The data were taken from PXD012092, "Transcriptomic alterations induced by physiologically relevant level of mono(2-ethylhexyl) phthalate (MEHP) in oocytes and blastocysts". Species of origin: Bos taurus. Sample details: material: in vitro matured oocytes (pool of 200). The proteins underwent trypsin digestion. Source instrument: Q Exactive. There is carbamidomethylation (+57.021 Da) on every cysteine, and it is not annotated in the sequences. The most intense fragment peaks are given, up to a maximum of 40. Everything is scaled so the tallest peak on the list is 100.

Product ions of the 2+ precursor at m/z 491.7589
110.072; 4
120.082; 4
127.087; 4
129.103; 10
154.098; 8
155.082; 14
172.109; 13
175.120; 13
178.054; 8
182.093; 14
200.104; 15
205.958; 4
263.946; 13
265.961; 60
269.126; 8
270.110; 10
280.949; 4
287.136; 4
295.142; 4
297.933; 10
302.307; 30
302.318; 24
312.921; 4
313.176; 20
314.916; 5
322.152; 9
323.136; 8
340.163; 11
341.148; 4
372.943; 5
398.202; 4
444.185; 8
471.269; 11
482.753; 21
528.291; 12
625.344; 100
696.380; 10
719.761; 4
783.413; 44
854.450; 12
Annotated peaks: 175.12 = y1 +R, 471.27 = y4 +PAQ, 528.29 = y5 +G, 625.34 = y6 +P, 313.18 = y6^2, 696.38 = y7 +A, 783.41 = y8 +S, 854.45 = y9 +A, 200.10 = b2 +QA, 287.14 = b3 +S, 182.09 = b2-H2O, 269.13 = b3-H2O, 270.11 = b3-NH3, 340.16 = b4-H2O, 341.15 = b4-NH3, 172.11 = a2, 482.75 = p-H2O^2, 127.09 = int PG-CO, 155.08 = int PG
Peptide matches:
* QASAPGPAQR [99%]
PTMs: none
Elemental formula: C40H67N15O14
Monoisotopic mass: 981.4992 Da
Backbone bonds with an ion: 7 of 9
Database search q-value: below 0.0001
Protein match: EZH inhibitory protein (EZHIP, A0A3Q1LG88)
Residues: 150-159
Species: Bos taurus
Measured neutral mass: 981.503 Da